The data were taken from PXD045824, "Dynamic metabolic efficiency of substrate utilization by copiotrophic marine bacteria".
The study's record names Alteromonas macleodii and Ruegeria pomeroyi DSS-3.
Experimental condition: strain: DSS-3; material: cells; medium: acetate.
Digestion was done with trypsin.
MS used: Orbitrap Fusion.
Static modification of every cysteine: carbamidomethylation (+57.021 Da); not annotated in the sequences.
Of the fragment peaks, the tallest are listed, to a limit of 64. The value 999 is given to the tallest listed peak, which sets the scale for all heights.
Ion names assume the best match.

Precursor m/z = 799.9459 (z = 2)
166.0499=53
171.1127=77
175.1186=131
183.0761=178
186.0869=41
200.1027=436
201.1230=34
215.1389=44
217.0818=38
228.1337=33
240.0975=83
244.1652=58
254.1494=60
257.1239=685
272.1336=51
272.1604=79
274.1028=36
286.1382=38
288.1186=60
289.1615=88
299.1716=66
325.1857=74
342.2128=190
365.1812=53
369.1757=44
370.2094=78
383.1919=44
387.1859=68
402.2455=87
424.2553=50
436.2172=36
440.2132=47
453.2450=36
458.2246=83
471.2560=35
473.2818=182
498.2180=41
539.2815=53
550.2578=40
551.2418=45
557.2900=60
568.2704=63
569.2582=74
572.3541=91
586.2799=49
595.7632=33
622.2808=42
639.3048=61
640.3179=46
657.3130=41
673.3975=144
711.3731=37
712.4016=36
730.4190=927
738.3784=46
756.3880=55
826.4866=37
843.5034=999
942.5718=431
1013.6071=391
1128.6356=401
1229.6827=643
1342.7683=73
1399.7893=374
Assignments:
- y1, 175.1186
- y2, 289.1615
- y3, 402.2455
- y4, 473.2818
- y5, 572.3541
- y6, 673.3975
- y7, 730.4190
- y8, 843.5034
- y9, 942.5718
- y10, 1013.6071
- y11, 1128.6356
- y12, 1229.6827
- y13, 1342.7683
- y14, 1399.7893
- b2, 200.1027
- b3, 257.1239
- b4, 370.2094
- b5, 471.2560
- b6, 586.2799
- b7, 657.3130
- b8, 756.3880
- y2-NH3, 272.1336
- b2-NH3, 183.0761
- b3-NH3, 240.0975
- b5-H2O, 453.2450
- b6-H2O, 568.2704
- b6-NH3, 569.2582
- b7-H2O, 639.3048
- b8-H2O, 738.3784
- a4, 342.2128
- int GL, 171.1127
- int QG, 186.0869
- int TV, 201.1230
- int LT, 215.1389
- int TD, 217.0818
- int LN, 228.1337
- int GLT-H2O, 254.1494
- int GLT, 272.1604
- int DAV, 286.1382
- int TDA, 288.1186
- int QGL, 299.1716
- int GLTD, 387.1859
Candidate sequences:
1. AQGLTDAVLGTVALNR - 0.99
Modified residues: none | Molecular formula: C68H119N21O23 | Error: -1.0 ppm | Share of listed intensity explained: 88% | Bonds covered: 14 of 15 | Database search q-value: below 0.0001 | Protein match: RDD family protein (SPO2568, Q5LQC4) | Residues: 126-141 | Observed mass: 1597.877 Da